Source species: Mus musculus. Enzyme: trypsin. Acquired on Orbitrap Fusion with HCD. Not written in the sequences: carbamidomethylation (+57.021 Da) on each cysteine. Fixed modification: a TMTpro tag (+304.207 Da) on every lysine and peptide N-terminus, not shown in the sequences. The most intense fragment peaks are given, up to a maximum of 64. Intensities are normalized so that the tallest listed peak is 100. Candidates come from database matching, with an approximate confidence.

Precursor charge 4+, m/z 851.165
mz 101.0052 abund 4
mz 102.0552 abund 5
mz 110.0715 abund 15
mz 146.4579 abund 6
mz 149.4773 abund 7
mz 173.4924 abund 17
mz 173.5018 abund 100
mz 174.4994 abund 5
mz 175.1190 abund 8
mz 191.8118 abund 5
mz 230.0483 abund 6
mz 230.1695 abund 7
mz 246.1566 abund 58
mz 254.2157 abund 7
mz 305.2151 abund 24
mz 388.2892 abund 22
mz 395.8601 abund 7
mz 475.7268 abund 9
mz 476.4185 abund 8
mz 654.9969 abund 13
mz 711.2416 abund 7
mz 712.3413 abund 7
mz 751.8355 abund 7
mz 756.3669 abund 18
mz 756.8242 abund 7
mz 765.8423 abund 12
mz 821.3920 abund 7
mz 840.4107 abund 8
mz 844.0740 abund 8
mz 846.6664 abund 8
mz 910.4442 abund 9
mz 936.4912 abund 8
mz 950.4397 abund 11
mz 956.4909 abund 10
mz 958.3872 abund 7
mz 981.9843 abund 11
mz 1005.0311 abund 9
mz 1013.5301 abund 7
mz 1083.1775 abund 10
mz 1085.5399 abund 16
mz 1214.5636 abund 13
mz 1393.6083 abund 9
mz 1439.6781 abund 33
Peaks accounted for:
- y1 +R, 175.1190
- y2 +A, 246.1566
- y6, 756.3669
- y8 +TV, 956.4909
- y9 +E, 1085.5399
- y10 +E, 1214.5636
- y12 +PQ, 1439.6781
- y13 2+ +K, 936.4912
- y14 2+ +H, 1005.0311
- b5, 821.3920
- b6 +E, 950.4397
- b10, 1393.6083
- b11 2+ +H, 765.8423
- b12 2+ +K, 981.9843
- b12 3+, 654.9969
- b11-H2O 2+, 756.8242
- precursor-H2O 4+, 846.6664
- imm. E, 102.0552
- imm. H, 110.0715
- cleaved tag, 305.2151
Peptide: NTEDGEGQEEHKPQEETVTFFDAR
Posterior probability: 0.90
Monoisotopic mass: 3400.6305 Da
Bond coverage: 11 of 23
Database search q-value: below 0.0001
Protein: AHNAK nucleoprotein 2 (Ahnak2, A0A7N9VR94)
Residues: 3424-3447
Taxon: Mus musculus
Measured neutral mass: 3400.631 Da
Residues the ladder does not order: N1-G5, G7-E10, P13-Q14, T17-V18, T19-D22